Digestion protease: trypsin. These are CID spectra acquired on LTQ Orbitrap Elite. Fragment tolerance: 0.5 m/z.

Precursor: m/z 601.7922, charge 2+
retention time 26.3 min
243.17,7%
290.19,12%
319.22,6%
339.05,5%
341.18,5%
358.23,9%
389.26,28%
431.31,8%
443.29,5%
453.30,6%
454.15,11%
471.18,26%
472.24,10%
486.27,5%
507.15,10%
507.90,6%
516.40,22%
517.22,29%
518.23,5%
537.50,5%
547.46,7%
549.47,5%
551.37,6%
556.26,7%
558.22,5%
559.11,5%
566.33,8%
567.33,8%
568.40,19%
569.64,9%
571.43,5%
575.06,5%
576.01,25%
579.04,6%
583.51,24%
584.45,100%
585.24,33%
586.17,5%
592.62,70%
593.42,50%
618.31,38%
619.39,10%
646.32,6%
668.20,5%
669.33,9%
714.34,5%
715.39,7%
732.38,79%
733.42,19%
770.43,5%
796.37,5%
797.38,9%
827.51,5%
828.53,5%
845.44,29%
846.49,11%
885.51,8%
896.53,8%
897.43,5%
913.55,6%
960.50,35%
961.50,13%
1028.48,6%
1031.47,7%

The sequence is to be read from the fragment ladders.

For the precursor at m/z 601.7922 in charge state 2+, the neutral mass is 1201.570 Da.

y ladder, read from the C-terminal end, beginning with water plus a proton (19.018):
y2 290.19: +271.17 = a gap (could be D + R, in either order)
y3 389.26: +99.07 = V
y4 517.22: +127.96 = K/Q
y5 618.31: +101.09 = T
y6 732.38: +114.07 = N
y7 845.44: +113.06 = L/I
y8 960.50: +115.06 = D
y9 1031.47: +70.97 = A
Last y -> MH+ (whole peptide): 171.11 = a gap (could be G + N, in either order)

b series, read from the N-terminus, beginning at a proton (1.007):
b? 243.17: +242.16 = a gap (could be E + L/I, or K/Q + N, in either order)
b? 358.23: +115.06 = D
b? 471.18: +112.95 = L/I
b? 913.55: +442.37 = residues left unassigned
b? 1028.48: +114.93 = D
The gap from the last b ion to the whole peptide (MH+, less water) is 156.09, which corresponds to R

So far the sequence reads {171.11}ADLNT(K/Q)VDR, with masses in place of the unread parts. I and L are not distinguished.

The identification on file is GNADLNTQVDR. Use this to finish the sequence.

- GN: calculated 171.064, observed 171.11
Whole peptide: calculated 1201.569 Da, measured 1201.570.

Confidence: almost certain
Annotated peaks: 243.17: b3, 290.19: y2, 341.18: b4-NH3, 358.23: b4, 389.26: y3, 453.30: b5-H2O, 454.15: b5-NH3, 471.18: b5, 472.24: b5 13C, 516.40: y9 2+, 517.22: y4, 518.23: y4 13C, 592.62: precursor-H2O 2+, 618.31: y5, 619.39: y5 13C, 668.20: b7-H2O, 669.33: b7-NH3, 714.34: y6-H2O, 715.39: y6-NH3, 732.38: y6, 733.42: y6 13C, 796.37: b8-H2O, 797.38: b8-NH3, 827.51: y7-H2O, 845.44: y7, 846.49: y7 13C, 913.55: b9, 960.50: y8, 961.50: y8 13C, 1028.48: b10, 1031.47: y9